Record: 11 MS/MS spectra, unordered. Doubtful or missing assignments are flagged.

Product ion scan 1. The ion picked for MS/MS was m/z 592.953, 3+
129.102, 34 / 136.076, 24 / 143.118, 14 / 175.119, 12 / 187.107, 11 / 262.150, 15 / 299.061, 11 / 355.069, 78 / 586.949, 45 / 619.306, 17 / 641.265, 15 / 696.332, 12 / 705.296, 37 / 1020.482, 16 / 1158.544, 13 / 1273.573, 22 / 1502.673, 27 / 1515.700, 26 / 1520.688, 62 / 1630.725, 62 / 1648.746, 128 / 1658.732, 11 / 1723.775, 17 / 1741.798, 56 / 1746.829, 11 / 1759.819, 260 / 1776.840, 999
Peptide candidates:
  KQELEEILHDLESR with a calcium ion in place of two protons (+37.947 Da); the site is not settled (highly likely, 90%)
Assignments:
129.102, 34 unassigned / 136.076, 24 unassigned / 143.118, 14 unassigned / 175.119, 12 y1 / 187.107, 11 unassigned / 262.150, 15 y2 / 299.061, 11 unassigned / 355.069, 78 unassigned / 586.949, 45 prec-H2O^3 / 619.306, 17 y5 / 641.265, 15 unassigned / 696.332, 12 y11^2 / 705.296, 37 unassigned / 1020.482, 16 unassigned / 1158.544, 13 b9 / 1273.573, 22 b10 / 1502.673, 27 y12-H2O / 1515.700, 26 b12 / 1520.688, 62 y12 / 1630.725, 62 y13-H2O / 1648.746, 128 y13 / 1658.732, 11 unassigned / 1723.775, 17 unassigned / 1741.798, 56 unassigned / 1746.829, 11 unassigned / 1759.819, 260 unassigned / 1776.840, 999 prec

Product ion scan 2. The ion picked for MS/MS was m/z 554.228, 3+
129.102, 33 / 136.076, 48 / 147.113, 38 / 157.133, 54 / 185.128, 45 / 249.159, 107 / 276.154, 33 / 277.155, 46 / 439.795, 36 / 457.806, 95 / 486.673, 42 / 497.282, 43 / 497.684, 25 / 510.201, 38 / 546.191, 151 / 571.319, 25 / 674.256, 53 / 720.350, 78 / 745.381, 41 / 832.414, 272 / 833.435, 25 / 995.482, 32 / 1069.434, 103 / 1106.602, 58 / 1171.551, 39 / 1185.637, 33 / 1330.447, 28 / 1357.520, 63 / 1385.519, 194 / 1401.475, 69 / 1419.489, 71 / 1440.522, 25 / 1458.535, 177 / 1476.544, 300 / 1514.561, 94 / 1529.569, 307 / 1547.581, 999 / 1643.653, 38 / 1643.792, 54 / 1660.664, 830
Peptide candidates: none found

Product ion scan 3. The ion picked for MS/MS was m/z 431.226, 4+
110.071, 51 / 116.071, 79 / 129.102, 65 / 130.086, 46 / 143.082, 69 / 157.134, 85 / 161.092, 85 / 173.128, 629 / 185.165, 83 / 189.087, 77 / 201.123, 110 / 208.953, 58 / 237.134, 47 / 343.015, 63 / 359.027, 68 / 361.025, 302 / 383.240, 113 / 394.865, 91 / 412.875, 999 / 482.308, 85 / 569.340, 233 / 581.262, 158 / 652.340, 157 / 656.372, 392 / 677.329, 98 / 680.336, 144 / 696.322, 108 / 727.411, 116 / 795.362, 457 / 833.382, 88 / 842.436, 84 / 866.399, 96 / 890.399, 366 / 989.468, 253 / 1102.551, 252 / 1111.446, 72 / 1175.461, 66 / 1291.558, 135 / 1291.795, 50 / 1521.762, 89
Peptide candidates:
  TVAIH[Carbamidomethyl]SDVDASSVHVK (less likely, 30%)
  TVAIHSD[Carbamidomethyl]VDASSVHVK (less likely, 5%)
Too few site-determining ions to place the modification firmly.
Assignments under the best match:
110.071, 51 imm. H / 116.071, 79 unassigned / 129.102, 65 y1-H2O / 130.086, 46 y1-NH3 / 143.082, 69 unassigned / 157.134, 85 unassigned / 161.092, 85 unassigned / 173.128, 629 a2 / 185.165, 83 unassigned / 189.087, 77 unassigned / 201.123, 110 b2 / 208.953, 58 unassigned / 237.134, 47 unassigned / 343.015, 63 unassigned / 359.027, 68 unassigned / 361.025, 302 unassigned / 383.240, 113 y3 / 394.865, 91 unassigned / 412.875, 999 unassigned / 482.308, 85 y4 / 569.340, 233 y5 / 581.262, 158 unassigned / 652.340, 157 unassigned / 656.372, 392 y6 / 677.329, 98 unassigned / 680.336, 144 unassigned / 696.322, 108 unassigned / 727.411, 116 y7 / 795.362, 457 unassigned / 833.382, 88 unassigned / 842.436, 84 y8 / 866.399, 96 unassigned / 890.399, 366 unassigned / 989.468, 253 unassigned / 1102.551, 252 unassigned / 1111.446, 72 unassigned / 1175.461, 66 unassigned / 1291.558, 135 unassigned / 1291.795, 50 unassigned / 1521.762, 89 y14

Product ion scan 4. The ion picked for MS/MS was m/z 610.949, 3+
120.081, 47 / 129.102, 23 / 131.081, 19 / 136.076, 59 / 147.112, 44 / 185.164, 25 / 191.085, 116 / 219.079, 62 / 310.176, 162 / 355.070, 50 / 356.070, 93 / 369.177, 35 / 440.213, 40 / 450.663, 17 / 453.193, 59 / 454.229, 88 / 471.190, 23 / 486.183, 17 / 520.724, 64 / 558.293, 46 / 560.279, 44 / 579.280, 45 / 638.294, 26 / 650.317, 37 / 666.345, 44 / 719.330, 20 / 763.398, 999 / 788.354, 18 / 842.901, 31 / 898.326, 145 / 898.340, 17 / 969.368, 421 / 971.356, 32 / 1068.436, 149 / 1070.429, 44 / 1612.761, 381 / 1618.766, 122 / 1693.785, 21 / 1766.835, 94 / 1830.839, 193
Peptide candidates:
  M[Oxidation]APYQGPDAVPGALDYK + a sodium ion in place of a proton (+21.982 Da) (site open) (about even, 40%)
Assignments:
120.081, 47 unassigned / 129.102, 23 y1-H2O / 131.081, 19 unassigned / 136.076, 59 imm. Y / 147.112, 44 y1 / 185.164, 25 unassigned / 191.085, 116 a2 / 219.079, 62 b2 / 310.176, 162 y2 / 355.070, 50 unassigned / 356.070, 93 unassigned / 369.177, 35 unassigned / 440.213, 40 unassigned / 450.663, 17 unassigned / 453.193, 59 unassigned / 454.229, 88 PGALD internal / 471.190, 23 unassigned / 486.183, 17 unassigned / 520.724, 64 unassigned / 558.293, 46 unassigned / 560.279, 44 unassigned / 579.280, 45 unassigned / 638.294, 26 unassigned / 650.317, 37 unassigned / 666.345, 44 y6 / 719.330, 20 unassigned / 763.398, 999 y7 / 788.354, 18 unassigned / 842.901, 31 unassigned / 898.326, 145 unassigned / 898.340, 17 b8 / 969.368, 421 b9 / 971.356, 32 unassigned / 1068.436, 149 b10 / 1070.429, 44 unassigned / 1612.761, 381 y15 / 1618.766, 122 unassigned / 1693.785, 21 unassigned / 1766.835, 94 unassigned / 1830.839, 193 prec

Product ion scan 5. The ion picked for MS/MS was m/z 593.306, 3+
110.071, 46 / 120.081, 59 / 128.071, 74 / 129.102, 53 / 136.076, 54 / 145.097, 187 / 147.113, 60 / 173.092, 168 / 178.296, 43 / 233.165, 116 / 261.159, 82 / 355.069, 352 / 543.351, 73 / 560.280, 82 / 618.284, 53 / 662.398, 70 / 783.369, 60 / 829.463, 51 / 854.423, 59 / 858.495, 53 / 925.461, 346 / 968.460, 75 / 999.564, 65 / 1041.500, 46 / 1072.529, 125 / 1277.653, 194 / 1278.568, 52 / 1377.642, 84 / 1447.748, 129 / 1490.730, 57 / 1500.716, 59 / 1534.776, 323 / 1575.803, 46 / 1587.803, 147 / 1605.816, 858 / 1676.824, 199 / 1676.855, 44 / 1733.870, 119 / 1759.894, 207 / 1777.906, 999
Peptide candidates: unassigned

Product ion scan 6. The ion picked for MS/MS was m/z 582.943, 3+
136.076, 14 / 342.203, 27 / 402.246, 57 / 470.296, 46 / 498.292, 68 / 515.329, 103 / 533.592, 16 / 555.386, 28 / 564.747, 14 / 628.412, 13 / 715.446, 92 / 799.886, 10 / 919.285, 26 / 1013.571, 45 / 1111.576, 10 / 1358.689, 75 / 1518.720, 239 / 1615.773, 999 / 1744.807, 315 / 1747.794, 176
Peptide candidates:
  MPC[Carbamidomethyl]TEDYLSLILNR plus a sodium ion in place of a proton (+21.982 Da), site not determined (highly likely, 90%)
Assignments:
136.076, 14 imm. Y / 342.203, 27 unassigned / 402.246, 57 y3 / 470.296, 46 unassigned / 498.292, 68 unassigned / 515.329, 103 y4 / 533.592, 16 unassigned / 555.386, 28 unassigned / 564.747, 14 unassigned / 628.412, 13 y5 / 715.446, 92 y6 / 799.886, 10 unassigned / 919.285, 26 b7 / 1013.571, 45 unassigned / 1111.576, 10 unassigned / 1358.689, 75 y11 / 1518.720, 239 y12 / 1615.773, 999 y13 / 1744.807, 315 unassigned / 1747.794, 176 unassigned

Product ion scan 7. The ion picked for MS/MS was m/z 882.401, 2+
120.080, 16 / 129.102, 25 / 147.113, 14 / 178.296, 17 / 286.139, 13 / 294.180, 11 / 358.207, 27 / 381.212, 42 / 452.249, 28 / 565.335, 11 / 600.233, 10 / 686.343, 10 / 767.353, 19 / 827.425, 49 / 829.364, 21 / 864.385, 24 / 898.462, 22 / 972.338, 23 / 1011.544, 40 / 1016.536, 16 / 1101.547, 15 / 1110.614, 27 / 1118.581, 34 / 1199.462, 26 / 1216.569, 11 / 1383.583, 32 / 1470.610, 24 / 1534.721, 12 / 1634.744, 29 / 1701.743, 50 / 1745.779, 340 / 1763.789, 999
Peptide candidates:
  ETTDTDTADQVIASFK, carrying a sodium ion in place of a proton (+21.982 Da) at an undetermined site (about even, 40%)
Assignments:
120.080, 16 imm. F / 129.102, 25 y1-H2O / 147.113, 14 y1 / 178.296, 17 unassigned / 286.139, 13 unassigned / 294.180, 11 y2 / 358.207, 27 unassigned / 381.212, 42 y3 / 452.249, 28 y4 / 565.335, 11 y5 / 600.233, 10 unassigned / 686.343, 10 unassigned / 767.353, 19 y14^2 / 827.425, 49 unassigned / 829.364, 21 unassigned / 864.385, 24 unassigned / 898.462, 22 unassigned / 972.338, 23 b9 / 1011.544, 40 unassigned / 1016.536, 16 unassigned / 1101.547, 15 y10 / 1110.614, 27 unassigned / 1118.581, 34 unassigned / 1199.462, 26 b11 / 1216.569, 11 y11 / 1383.583, 32 b13 / 1470.610, 24 b14 / 1534.721, 12 unassigned / 1634.744, 29 y15 / 1701.743, 50 unassigned / 1745.779, 340 unassigned / 1763.789, 999 prec

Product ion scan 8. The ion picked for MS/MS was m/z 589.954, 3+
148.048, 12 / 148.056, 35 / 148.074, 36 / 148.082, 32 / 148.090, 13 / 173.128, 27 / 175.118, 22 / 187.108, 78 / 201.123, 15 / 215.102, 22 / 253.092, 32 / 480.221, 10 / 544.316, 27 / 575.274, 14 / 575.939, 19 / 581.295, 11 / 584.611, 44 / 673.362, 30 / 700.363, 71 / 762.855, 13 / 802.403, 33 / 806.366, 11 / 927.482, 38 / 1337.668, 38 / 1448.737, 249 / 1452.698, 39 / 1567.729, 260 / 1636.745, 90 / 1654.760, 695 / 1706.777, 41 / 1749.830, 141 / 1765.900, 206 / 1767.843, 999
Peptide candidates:
  LSDDNTIGKEEIQQR with a sodium ion in place of a proton (+21.982 Da); the site is not settled (highly likely, 90%)
Assignments:
148.048, 12 unassigned / 148.056, 35 unassigned / 148.074, 36 unassigned / 148.082, 32 unassigned / 148.090, 13 unassigned / 173.128, 27 a2 / 175.118, 22 y1 / 187.108, 78 unassigned / 201.123, 15 b2 / 215.102, 22 unassigned / 253.092, 32 unassigned / 480.221, 10 unassigned / 544.316, 27 y4 / 575.274, 14 unassigned / 575.939, 19 unassigned / 581.295, 11 unassigned / 584.611, 44 unassigned / 673.362, 30 y5 / 700.363, 71 unassigned / 762.855, 13 unassigned / 802.403, 33 unassigned / 806.366, 11 y6-H2O / 927.482, 38 unassigned / 1337.668, 38 y11 / 1448.737, 249 unassigned / 1452.698, 39 y12 / 1567.729, 260 y13 / 1636.745, 90 y14-H2O / 1654.760, 695 y14 / 1706.777, 41 unassigned / 1749.830, 141 unassigned / 1765.900, 206 unassigned / 1767.843, 999 prec

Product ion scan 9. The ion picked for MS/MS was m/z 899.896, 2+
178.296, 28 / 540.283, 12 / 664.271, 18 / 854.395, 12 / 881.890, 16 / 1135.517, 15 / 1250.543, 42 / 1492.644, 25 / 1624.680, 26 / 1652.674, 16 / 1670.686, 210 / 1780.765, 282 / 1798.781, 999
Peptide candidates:
  LEEEQIILEDQNC[Carbamidomethyl]K with a calcium ion in place of two protons (+37.947 Da); the site is not settled (about even, 40%)
Assignments:
178.296, 28 unassigned / 540.283, 12 unassigned / 664.271, 18 y5 / 854.395, 12 unassigned / 881.890, 16 unassigned / 1135.517, 15 b9 / 1250.543, 42 b10 / 1492.644, 25 b12 / 1624.680, 26 a13 / 1652.674, 16 b13 / 1670.686, 210 unassigned / 1780.765, 282 unassigned / 1798.781, 999 prec

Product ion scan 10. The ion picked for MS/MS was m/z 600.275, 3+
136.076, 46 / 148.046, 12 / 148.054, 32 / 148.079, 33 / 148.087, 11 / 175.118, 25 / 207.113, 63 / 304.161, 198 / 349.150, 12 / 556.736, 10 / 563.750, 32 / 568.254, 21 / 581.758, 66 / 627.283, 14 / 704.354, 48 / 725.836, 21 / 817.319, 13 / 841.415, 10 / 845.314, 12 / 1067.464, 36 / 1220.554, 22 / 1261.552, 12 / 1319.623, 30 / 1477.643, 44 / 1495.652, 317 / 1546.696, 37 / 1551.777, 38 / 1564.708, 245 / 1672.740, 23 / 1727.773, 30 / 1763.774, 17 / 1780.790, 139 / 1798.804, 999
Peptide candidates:
  AYNMVDIIHSVVDER with a calcium ion in place of two protons (+37.947 Da); the site is not settled (highly likely, 90%)
Assignments:
136.076, 46 imm. Y / 148.046, 12 unassigned / 148.054, 32 unassigned / 148.079, 33 unassigned / 148.087, 11 unassigned / 175.118, 25 y1 / 207.113, 63 a2 / 304.161, 198 y2 / 349.150, 12 b3 / 556.736, 10 unassigned / 563.750, 32 unassigned / 568.254, 21 unassigned / 581.758, 66 unassigned / 627.283, 14 unassigned / 704.354, 48 y6 / 725.836, 21 y12^2 / 817.319, 13 a7 / 841.415, 10 y7 / 845.314, 12 b7 / 1067.464, 36 unassigned / 1220.554, 22 y10 / 1261.552, 12 unassigned / 1319.623, 30 y11 / 1477.643, 44 b13-H2O / 1495.652, 317 b13 / 1546.696, 37 y13-H2O / 1551.777, 38 unassigned / 1564.708, 245 y13 / 1672.740, 23 unassigned / 1727.773, 30 y14 / 1763.774, 17 unassigned / 1780.790, 139 unassigned / 1798.804, 999 prec

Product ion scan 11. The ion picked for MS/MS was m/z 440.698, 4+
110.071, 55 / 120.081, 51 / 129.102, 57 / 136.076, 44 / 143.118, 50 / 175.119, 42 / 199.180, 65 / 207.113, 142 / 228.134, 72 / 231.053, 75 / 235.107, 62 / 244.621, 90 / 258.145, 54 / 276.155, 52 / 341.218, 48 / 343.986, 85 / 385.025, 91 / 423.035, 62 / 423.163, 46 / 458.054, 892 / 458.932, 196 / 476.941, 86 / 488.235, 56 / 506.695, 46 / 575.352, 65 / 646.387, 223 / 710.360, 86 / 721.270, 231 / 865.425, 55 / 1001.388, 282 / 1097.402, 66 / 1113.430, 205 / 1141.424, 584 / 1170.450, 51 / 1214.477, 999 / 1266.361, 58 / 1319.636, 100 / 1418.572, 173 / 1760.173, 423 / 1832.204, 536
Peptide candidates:
  LLDPEDISVDHPDEK with a calcium ion in place of two protons (+37.947 Da); the site is not settled (about even, 40%)
Assignments:
110.071, 55 imm. H / 120.081, 51 unassigned / 129.102, 57 y1-H2O / 136.076, 44 unassigned / 143.118, 50 unassigned / 175.119, 42 unassigned / 199.180, 65 a2 / 207.113, 142 unassigned / 228.134, 72 unassigned / 231.053, 75 unassigned / 235.107, 62 unassigned / 244.621, 90 y4^2 / 258.145, 54 y2-H2O / 276.155, 52 y2 / 341.218, 48 unassigned / 343.986, 85 unassigned / 385.025, 91 unassigned / 423.035, 62 unassigned / 423.163, 46 unassigned / 458.054, 892 unassigned / 458.932, 196 unassigned / 476.941, 86 unassigned / 488.235, 56 y4 / 506.695, 46 unassigned / 575.352, 65 unassigned / 646.387, 223 unassigned / 710.360, 86 unassigned / 721.270, 231 b6 / 865.425, 55 unassigned / 1001.388, 282 unassigned / 1097.402, 66 unassigned / 1113.430, 205 unassigned / 1141.424, 584 unassigned / 1170.450, 51 unassigned / 1214.477, 999 unassigned / 1266.361, 58 unassigned / 1319.636, 100 unassigned / 1418.572, 173 y12 / 1760.173, 423 unassigned / 1832.204, 536 unassigned

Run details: Organism: Homo sapiens. Proteolytic enzyme: trypsin. Spectrometer: Orbitrap Fusion Lumos. Processing: isotope clusters collapsed and converted to charge 1; other peaks left as measured.